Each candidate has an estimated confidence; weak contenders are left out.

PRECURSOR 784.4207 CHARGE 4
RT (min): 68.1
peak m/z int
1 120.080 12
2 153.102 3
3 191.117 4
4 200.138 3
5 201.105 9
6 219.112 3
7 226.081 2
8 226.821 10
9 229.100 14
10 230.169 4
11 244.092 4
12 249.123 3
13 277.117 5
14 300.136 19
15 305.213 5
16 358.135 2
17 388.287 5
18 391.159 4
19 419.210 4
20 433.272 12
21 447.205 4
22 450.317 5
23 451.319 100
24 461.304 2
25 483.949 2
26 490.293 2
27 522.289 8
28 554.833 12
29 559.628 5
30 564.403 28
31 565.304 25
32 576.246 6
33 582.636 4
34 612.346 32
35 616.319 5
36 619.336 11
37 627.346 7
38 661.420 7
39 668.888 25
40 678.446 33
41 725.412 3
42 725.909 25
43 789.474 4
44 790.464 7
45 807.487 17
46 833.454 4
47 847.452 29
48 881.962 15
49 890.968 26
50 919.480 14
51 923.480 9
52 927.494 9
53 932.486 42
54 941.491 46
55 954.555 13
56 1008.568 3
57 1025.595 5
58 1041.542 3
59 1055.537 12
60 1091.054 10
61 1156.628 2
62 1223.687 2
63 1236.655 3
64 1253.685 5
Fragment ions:
  451.319 y1 +K(tmtpro)
  564.403 y2 +I
  678.446 y3 +N
  807.487 y4 +E
  954.555 y5 +F
  1025.595 y6 +A
  1156.628 y7 +M
  1253.685 y8 +P
  627.346 y8²⁺
  433.272 b1 +(tmtpro)-Q
  490.293 b2 +G
  619.336 b3 +E
  554.833 b5²⁺ +GK(tmtpro)
  1223.687 b6 +D
  612.346 b6²⁺
  668.888 b7²⁺ +L
  725.909 b8²⁺ +N
  847.452 b10²⁺ +NE
  890.968 b11²⁺ +S
  941.491 b12²⁺ +T
  1055.537 b14²⁺ +PM
  1091.054 b15²⁺ +A
  661.420 y3-NH3
  789.474 y4-H2O
  790.464 y4-NH3
  1008.568 y6-NH3
  1236.655 y8-NH3
  881.962 b11-H2O²⁺
  932.486 b12-H2O²⁺
  191.117 internal AF-CO
  201.105 internal PM-CO
  219.112 internal AF
  226.081 internal NE-H2O
  229.100 internal PM
  244.092 internal NE
  249.123 internal FE-CO
  277.117 internal FE
  300.136 internal PMA
  358.135 internal NNE
  391.159 internal FEN
  447.205 internal PMAF
  576.246 internal PMAFE
  120.080 immonium F
  305.213 whole tag
Plausible peptides:
1) (tmtpro)-QGEGK(tmtpro)DLNNESTPMAFENIK(tmtpro), 99%
PTMs: a TMTpro tag on the N-terminus, a TMTpro tag on K5 and a TMTpro tag on K20 | Monoisotopic mass: 3133.6535 Da | Error: +0.0 ppm

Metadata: Digested with trypsin. The spectra were recorded on Orbitrap Fusion Lumos.